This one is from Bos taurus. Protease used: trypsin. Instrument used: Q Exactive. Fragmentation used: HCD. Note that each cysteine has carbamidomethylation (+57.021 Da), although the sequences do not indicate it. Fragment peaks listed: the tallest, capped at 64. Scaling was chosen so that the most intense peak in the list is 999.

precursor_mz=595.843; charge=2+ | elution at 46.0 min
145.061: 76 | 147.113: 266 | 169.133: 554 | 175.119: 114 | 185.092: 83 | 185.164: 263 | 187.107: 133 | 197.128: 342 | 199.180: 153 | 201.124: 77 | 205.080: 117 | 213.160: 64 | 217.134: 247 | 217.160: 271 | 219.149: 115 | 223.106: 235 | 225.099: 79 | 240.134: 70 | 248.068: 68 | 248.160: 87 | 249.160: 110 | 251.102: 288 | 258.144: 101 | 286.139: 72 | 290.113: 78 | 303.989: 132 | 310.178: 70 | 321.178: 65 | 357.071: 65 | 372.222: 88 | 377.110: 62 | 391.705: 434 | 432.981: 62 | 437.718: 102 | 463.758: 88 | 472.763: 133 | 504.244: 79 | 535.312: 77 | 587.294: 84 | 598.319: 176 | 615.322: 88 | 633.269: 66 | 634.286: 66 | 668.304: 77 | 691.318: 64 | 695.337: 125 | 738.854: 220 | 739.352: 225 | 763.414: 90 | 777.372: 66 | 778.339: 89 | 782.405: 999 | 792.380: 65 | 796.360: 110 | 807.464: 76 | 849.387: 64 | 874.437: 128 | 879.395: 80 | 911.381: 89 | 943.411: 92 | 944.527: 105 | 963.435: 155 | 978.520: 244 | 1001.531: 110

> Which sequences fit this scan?
#1 LVPVPSPEPQK, probability 0.98

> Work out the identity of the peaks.
y1+ 147.11
a2+ 185.16
b2+ 213.16
y2-NH3+ 258.14
y3+ 372.22
y7++ 391.71
y5+ 598.32
y7+ 782.41
y9+ 978.52

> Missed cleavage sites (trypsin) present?
It has none.

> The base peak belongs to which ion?
m/z 782.405 is assigned as y7+, that is, the last 7 residues (PSPEPQK), charge 1+.

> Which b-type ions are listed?
b2.

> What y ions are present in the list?
y1, y3, y5, y7 and y9.